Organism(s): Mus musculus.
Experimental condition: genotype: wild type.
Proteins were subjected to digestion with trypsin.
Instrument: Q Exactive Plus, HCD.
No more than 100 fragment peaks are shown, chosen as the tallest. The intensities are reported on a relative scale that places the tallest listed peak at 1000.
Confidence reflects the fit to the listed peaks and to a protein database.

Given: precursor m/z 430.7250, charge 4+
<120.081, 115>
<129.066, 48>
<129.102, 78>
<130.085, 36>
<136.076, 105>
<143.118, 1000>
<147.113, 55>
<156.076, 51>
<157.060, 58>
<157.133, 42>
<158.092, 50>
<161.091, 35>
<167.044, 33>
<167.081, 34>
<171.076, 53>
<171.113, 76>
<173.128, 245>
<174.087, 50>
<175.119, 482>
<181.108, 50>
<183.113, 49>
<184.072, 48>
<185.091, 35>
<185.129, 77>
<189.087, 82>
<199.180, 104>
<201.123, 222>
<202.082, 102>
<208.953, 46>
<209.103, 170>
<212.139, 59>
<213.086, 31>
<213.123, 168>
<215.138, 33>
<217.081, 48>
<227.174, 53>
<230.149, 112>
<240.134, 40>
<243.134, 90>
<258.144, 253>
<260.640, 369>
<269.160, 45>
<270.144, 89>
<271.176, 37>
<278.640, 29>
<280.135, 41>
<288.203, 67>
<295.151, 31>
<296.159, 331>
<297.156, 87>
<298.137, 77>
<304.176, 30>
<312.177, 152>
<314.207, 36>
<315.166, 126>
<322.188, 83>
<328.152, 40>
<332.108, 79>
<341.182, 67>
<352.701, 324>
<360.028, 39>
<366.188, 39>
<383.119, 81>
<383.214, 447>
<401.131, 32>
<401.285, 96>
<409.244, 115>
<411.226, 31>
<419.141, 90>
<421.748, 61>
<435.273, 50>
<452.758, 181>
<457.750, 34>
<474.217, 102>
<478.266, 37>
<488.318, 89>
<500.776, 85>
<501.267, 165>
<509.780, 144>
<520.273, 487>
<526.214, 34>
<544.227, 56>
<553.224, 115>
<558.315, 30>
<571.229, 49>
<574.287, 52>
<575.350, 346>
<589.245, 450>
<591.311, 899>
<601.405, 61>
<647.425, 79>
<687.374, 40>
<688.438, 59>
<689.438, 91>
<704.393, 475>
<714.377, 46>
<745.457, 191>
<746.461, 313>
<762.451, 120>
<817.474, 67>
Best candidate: [Carbamidomethyl]-LSTDDLNSLIAHAHR
Assignment confidence: 0.80
Measured neutral mass: 1718.871 Da
Peak annotations:
| m/z | ion |
|---|---|
| 143.118 | a1+ |
| 157.133 | int(IA-CO) |
| 158.092 | y1-NH3+ |
| 161.091 | int(ST-CO) |
| 171.076 | int(ST-H2O) |
| 171.113 | b1+ |
| 173.128 | int(SL-CO) |
| 174.087 | int(NS-CO) |
| 175.119 | y1+ |
| 181.108 | int(AH-CO) |
| 183.113 | int(SL-H2O) |
| 184.072 | int(NS-H2O) |
| 185.129 | int(IA) |
| 189.087 | int(ST) |
| 199.180 | int(LI-CO) |
| 201.123 | int(SL) |
| 202.082 | int(NS) |
| 209.103 | int(AH) |
| 217.081 | int(TD) |
| 227.174 | int(LI) |
| 230.149 | a2+ |
| 240.134 | b2-H2O+ |
| 258.144 | b2+ |
| 260.640 | y4++ |
| 295.151 | y2-NH3+ |
| 296.159 | y5++ |
| 297.156 | int(LNS-H2O) |
| 312.177 | y2+ |
| 314.207 | int(SLI) |
| 315.166 | int(LNS) |
| 322.188 | int(IAH) |
| 332.108 | int(TDD) |
| 341.182 | b3-H2O+ |
| 352.701 | y6++ |
| 366.188 | y3-NH3+ |
| 383.214 | y3+ |
| 409.244 | y7++ |
| 419.141 | int(STDD) |
| 435.273 | int(LIAH) |
| 452.758 | y8++ |
| 474.217 | b4+ |
| 500.776 | y9-H2O++ |
| 501.267 | y9-NH3++ |
| 509.780 | y9++ |
| 520.273 | y4+ |
| 571.229 | b5-H2O+ |
| 574.287 | y5-NH3+ |
| 589.245 | b5+ |
| 591.311 | y5+ |
| 687.374 | y6-NH3+ |
| 704.393 | y6+ |
| 817.474 | y7+ |